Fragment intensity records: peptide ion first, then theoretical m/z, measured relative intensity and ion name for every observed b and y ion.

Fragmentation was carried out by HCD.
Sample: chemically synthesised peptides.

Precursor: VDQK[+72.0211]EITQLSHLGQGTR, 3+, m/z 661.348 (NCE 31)
{175.119, 331} "y1+"
{215.103, 822} "b2+"
{276.167, 106} "y2+"
{316.180, 9} "y6++"
{343.161, 375} "b3+"
{384.709, 219} "y7++"
{428.225, 290} "y8++"
{443.729, 60} "b7++"
{461.247, 60} "y4+"
{484.767, 203} "y9++"
{518.268, 889} "y5+"
{543.277, 155} "b4+"
{548.797, 210} "y10++"
{564.301, 6} "b9++"
{599.320, 845} "y11++"
{607.817, 13} "b10++"
{631.352, 375} "y6+"
{655.862, 363} "y12++"
{672.320, 86} "b5+"
{720.384, 999} "y13++"
{761.399, 95} "b13++"
{768.411, 457} "y7+"
{785.404, 195} "b6+"
{820.442, 855} "y14++"
{825.428, 18} "b14++"
{853.939, 23} "b15++"
{855.443, 752} "y8+"
{884.471, 829} "y15++"
{941.984, 239} "y16++"
{968.527, 205} "y9+"
{1096.586, 226} "y10+"
{1197.633, 309} "y11+"
{1310.718, 36} "y12+"
{1439.760, 20} "y13+"
{1639.876, 23} "y14+"

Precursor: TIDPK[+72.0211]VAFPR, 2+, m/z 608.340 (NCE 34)
{175.119, 143} "y1+"
{215.139, 174} "b2+"
{272.172, 669} "y2+"
{330.166, 108} "b3+"
{395.235, 22} "y6++"
{419.240, 112} "y3+"
{443.761, 530} "y7++"
{490.277, 301} "y4+"
{501.274, 21} "y8++"
{589.346, 321} "y5+"
{789.462, 128} "y6+"
{886.515, 999} "y7+"
{1001.541, 515} "y8+"

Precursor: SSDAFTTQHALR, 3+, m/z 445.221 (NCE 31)
{175.071, 956} "b2+"
{175.119, 375} "y1+"
{248.653, 87} "y4++"
{288.203, 235} "y2+"
{290.098, 307} "b3+"
{312.682, 57} "y5++"
{359.240, 548} "y3+"
{361.135, 57} "b4+"
{363.206, 271} "y6++"
{413.730, 999} "y7++"
{487.264, 773} "y8++"
{496.299, 681} "y4+"
{522.783, 420} "y9++"
{580.296, 447} "y10++"
{623.812, 140} "y11++"
{624.358, 597} "y5+"
{725.405, 651} "y6+"
{826.453, 861} "y7+"
{973.521, 161} "y8+"

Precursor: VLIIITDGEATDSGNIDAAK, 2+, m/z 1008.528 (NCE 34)
{147.113, 112} "y1+"
{213.160, 999} "b2+"
{218.150, 69} "y2+"
{289.187, 101} "y3+"
{326.244, 930} "b3+"
{404.214, 144} "y4+"
{439.328, 374} "b4+"
{517.298, 75} "y5+"
{631.341, 56} "y6+"
{688.362, 49} "y7+"
{775.394, 242} "y8+"
{890.421, 76} "y9+"
{991.469, 151} "y10+"
{1062.506, 219} "y11+"
{1248.570, 261} "y13+"
{1363.597, 140} "y14+"
{1464.645, 269} "y15+"
{1577.729, 141} "y16+"
{1690.813, 69} "y17+"

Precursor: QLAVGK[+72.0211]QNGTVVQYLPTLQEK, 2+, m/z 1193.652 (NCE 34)
{242.150, 252} "b2+"
{313.187, 229} "b3+"
{517.298, 125} "y4+"
{698.383, 73} "b13++"
{715.398, 999} "y6+"
{828.483, 175} "y7+"
{991.546, 151} "y8+"
{1119.604, 129} "y9+"
{1218.673, 165} "y10+"
{1317.741, 105} "y11+"

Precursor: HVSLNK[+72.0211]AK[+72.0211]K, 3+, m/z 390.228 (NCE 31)
{119.071, 8} "b2++"
{147.113, 999} "y1+"
{174.118, 41} "y2++"
{237.135, 424} "b2+"
{309.695, 170} "y4++"
{324.167, 517} "b3+"
{347.229, 743} "y2+"
{376.208, 225} "b6++"
{418.266, 814} "y3+"
{437.251, 149} "b4+"
{516.308, 19} "y8++"
{551.294, 312} "b5+"
{618.382, 185} "y4+"
{732.425, 50} "y5+"
{751.410, 17} "b6+"
{822.447, 99} "b7+"

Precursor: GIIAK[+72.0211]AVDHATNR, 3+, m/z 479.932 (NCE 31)
{171.113, 376} "b2+"
{175.119, 999} "y1+"
{284.197, 27} "b3+"
{289.162, 210} "y2+"
{357.170, 244} "y6++"
{406.704, 160} "y7++"
{442.223, 169} "y8++"
{461.247, 218} "y4+"
{542.281, 326} "y9++"
{577.799, 355} "y10++"
{598.306, 150} "y5+"
{634.341, 179} "y11++"
{713.333, 144} "y6+"
{812.401, 154} "y7+"
{883.438, 125} "y8+"
{1083.554, 15} "y9+"

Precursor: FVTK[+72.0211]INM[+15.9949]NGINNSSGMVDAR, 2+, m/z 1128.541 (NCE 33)
{175.119, 168} "y1+"
{246.156, 999} "y2+"
{247.144, 230} "b2+"
{348.192, 77} "b3+"
{361.183, 301} "y3+"
{460.251, 146} "y4+"
{548.308, 146} "b4+"
{591.292, 61} "y5+"
{648.313, 183} "y6+"
{661.392, 51} "b5+"
{735.345, 229} "y7+"
{822.377, 195} "y8+"
{936.420, 195} "y9+"
{1050.463, 518} "y10+"
{1163.547, 76} "y11+"
{1220.569, 310} "y12+"
{1334.612, 219} "y13+"
{1481.647, 60} "y14+"
{1595.690, 176} "y15+"
{1708.774, 73} "y16+"

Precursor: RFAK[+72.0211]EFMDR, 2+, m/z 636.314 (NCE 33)
{175.119, 999} "y1+"
{288.169, 29} "b4++"
{290.146, 42} "y2+"
{352.690, 55} "b5++"
{375.214, 33} "b3+"
{421.186, 33} "y3+"
{426.224, 32} "b6++"
{449.210, 25} "y6++"
{568.255, 198} "y4+"
{575.330, 65} "b4+"
{697.297, 62} "y5+"
{704.373, 313} "b5+"
{851.441, 181} "b6+"
{897.413, 90} "y6+"
{968.451, 169} "y7+"
{982.482, 153} "b7+"
{1097.508, 781} "b8+"
{1115.519, 454} "y8+"

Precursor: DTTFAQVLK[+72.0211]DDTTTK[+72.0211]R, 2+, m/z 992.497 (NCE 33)
{175.119, 326} "y1+"
{217.082, 100} "b2+"
{318.130, 102} "b3+"
{375.235, 109} "y2+"
{465.198, 47} "b4+"
{476.283, 104} "y3+"
{536.235, 131} "b5+"
{577.330, 57} "y4+"
{678.378, 304} "y5+"
{763.362, 70} "b7+"
{793.405, 239} "y6+"
{876.446, 60} "b8+"
{908.432, 519} "y7+"
{1108.548, 639} "y8+"
{1221.632, 999} "y9+"
{1306.616, 40} "b11+"
{1320.701, 501} "y10+"
{1448.759, 208} "y11+"
{1519.796, 201} "y12+"